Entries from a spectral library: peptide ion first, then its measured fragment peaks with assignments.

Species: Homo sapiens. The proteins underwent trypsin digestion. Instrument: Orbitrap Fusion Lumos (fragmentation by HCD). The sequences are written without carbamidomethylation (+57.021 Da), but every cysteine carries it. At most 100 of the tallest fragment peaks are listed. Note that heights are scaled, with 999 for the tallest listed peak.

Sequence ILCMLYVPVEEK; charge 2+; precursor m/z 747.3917
115.649 25
120.080 56
123.234 24
129.102 93 y1-H2O
130.086 30 y1-NH3
131.118 34
131.575 23
133.043 183 immonium C(cam)
136.075 91 immonium Y
140.809 23
141.102 22
147.112 60 y1
157.133 53
159.091 34
162.344 23
169.097 31
169.133 28 internal-VP-CO
175.118 61
175.185 29
185.128 34
197.128 50 internal-VP
199.180 295 a2
205.583 24
216.080 103
223.838 24
227.175 140 b2
240.134 40
246.180 60
258.144 47 y2-H2O
261.160 40
264.083 135 internal-CM-CO
274.122 110 internal-LC
276.154 59 y2
277.154 26 internal-LY
284.123 31
286.155 30
292.078 193 internal-CM
296.196 88 internal-VPV
314.152 27
326.171 84 internal-PVE
359.212 24 a3
387.205 324 b3
399.240 23
405.162 302 internal-LCM
405.197 62 y3
408.194 28 internal-MLY
431.035 22
455.213 83 internal-PVEE
458.258 22
490.251 40 a4
494.766 23
518.246 134 b4
540.228 23
554.275 24
554.775 31
568.226 73 internal-CMLY
583.308 57 y5-H2O
586.331 37
601.319 999 y5
603.920 25
604.308 50
622.346 30
625.298 24 y10-H2O^2+
631.334 36 b5
634.305 32 y10^2+
667.295 46
681.307 29
700.387 329 y6
714.393 26
717.354 26
725.393 26
725.887 29
738.357 54
741.370 24
749.360 31
750.904 33
780.379 25
835.941 32
837.157 25
843.972 135
859.948 30
863.450 559 y7
879.435 23
879.969 25
905.451 24
908.018 43
921.461 27
953.497 26
972.537 29
976.534 421 y8
998.558 40
1021.502 26
1038.583 46
1090.627 37
1107.573 280 y9
1110.557 70
1207.598 28
1267.606 225 y10
1380.693 38 y11
1441.760 37
Chance of being right: 99%

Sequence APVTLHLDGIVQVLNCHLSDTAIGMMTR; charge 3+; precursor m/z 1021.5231
110.071 153 immonium H
129.102 132
175.118 88 y1
178.283 999
197.128 146 internal-PV
201.123 83 internal-VT
228.134 192 internal-VQ
244.165 98
251.150 112 internal-LH
280.165 99
341.218 130 a4
351.202 119 b4-H2O
369.213 147 b4
371.156 99
372.158 114
454.301 82 a5
464.285 136 b5-H2O
482.296 91 b5
499.215 106
500.215 126
550.297 90
586.330 257
587.331 303
591.362 108 a6
595.268 214 y5
612.300 145
619.355 250 b6
622.851 175 b12^2+
635.352 93
666.822 193 y12^2+
672.390 107 b13^2+
708.353 103 y6
712.367 117
714.380 105
715.392 175
732.438 185 b7
746.839 116 y13^2+
779.388 173 y7
803.855 118 y14^2+
847.462 130 b8
860.399 176 y15^2+
861.094 112
861.425 206
880.439 418 y8
899.123 136
912.483 87
920.497 114
928.548 82
932.469 137 y25^3+
934.495 214 b17^2+
965.455 92 y17-NH3^2+
982.412 111
991.039 151 b18^2+
995.461 89 y9
997.421 141
998.180 110
1000.496 82
1005.927 278
1006.432 506
1012.429 409
1015.514 271 precursor-H2O^3+
1017.574 246 b10
1023.503 157 y18^2+
1055.503 99
1065.653 97
1082.496 766 y10
1089.037 139
1092.072 120 b20^2+
1094.578 163
1106.924 90
1108.553 289 y20^2+
1113.625 112
1116.642 140 b11
1122.888 102
1145.094 99
1157.548 88 y21-NH3^2+
1166.064 423 y21^2+
1169.105 90 b22-H2O^2+
1178.590 92
1195.579 454 y11
1200.659 149
1222.604 489 y22^2+
1244.702 132 b12
1276.075 101
1291.136 676 y23^2+
1328.694 132 b25^2+
1329.698 267
1332.641 387 y12
1343.769 166 b13
1347.684 150 y24^2+
1398.197 239 y25^2+
1428.774 86
1429.772 128
1447.726 127 y26^2+
1456.849 145 b14
1492.671 146 y13
1525.662 173
1606.716 260 y14
1719.786 164 y15
1818.858 81 y16
Chance of being right: 99%

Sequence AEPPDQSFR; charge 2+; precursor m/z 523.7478
129.102 35
136.075 12
147.112 11
155.081 20
173.092 78 a2
175.118 80 y1
178.282 26
185.164 13
187.144 14
191.084 16
201.087 57 b2
204.134 11
219.079 13
226.118 13
303.213 11
343.197 10
347.167 36
375.182 107 y6^2+
401.207 10
415.194 16 y7-NH3^2+
418.204 59
423.708 999 y7^2+
467.217 40
505.236 45
515.285 14
537.277 31 y4
592.268 86
598.824 11
599.325 21
601.272 27
652.304 30 y5
655.388 39
673.350 16
677.370 34
700.341 36
704.380 24
723.290 21
727.894 19
732.327 19 y6-NH3
744.376 13
749.357 199 y6
771.378 22
772.380 27
796.326 15
803.450 13
804.365 10
818.477 11
827.434 11
828.401 28 y7-H2O
829.400 45
833.399 17
836.375 16
846.409 209 y7
Chance of being right: 99%

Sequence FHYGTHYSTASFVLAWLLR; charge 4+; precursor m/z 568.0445
110.071 110 immonium H
114.408 117
114.446 97
114.466 113
114.476 97
114.519 171
114.526 102
114.585 129
120.080 615 immonium F
121.902 98
121.907 153
121.912 112
121.971 107
121.982 146
122.006 116
122.012 120
122.017 105
122.024 136
122.097 148
128.130 95
130.344 155
136.076 231 immonium Y
139.300 151
139.399 117
139.436 137
141.994 123
149.432 142
149.485 121
149.543 155
149.569 130
149.623 145
157.133 148
158.526 112
159.092 320 immonium W
160.648 124
160.654 124
160.720 135
160.756 143
160.772 131
160.788 112
160.803 173
160.911 122
160.957 123
167.264 123
171.112 116
172.339 135
173.424 114
173.454 128
173.464 161
175.119 170 y1
178.284 853
179.048 735
203.448 176
203.458 149
217.579 134
221.446 155
221.524 146
221.618 186
223.520 125
225.883 145
233.128 298
242.210 146
261.123 284
265.912 140
285.134 258 b2
285.674 216 y4-NH3^2+
288.201 150 y2
350.151 254
384.153 169
401.286 324 y3
455.212 129
462.861 187
466.194 153
476.177 220
480.041 306
527.054 136
529.726 174
532.216 209
551.209 167
587.366 888 y4
617.766 928 b11-H2O^2+
626.771 313 b11^2+
658.403 999 y5
660.393 198
677.221 152
677.293 185
686.311 257
689.320 149
691.301 457 b12-H2O^2+
700.305 279 b12^2+
703.857 149
709.963 146
736.352 173
745.891 184
746.386 202
749.843 275 b13^2+
765.688 193
771.488 570 y6
875.458 752
1068.173 166
Chance of being right: 99%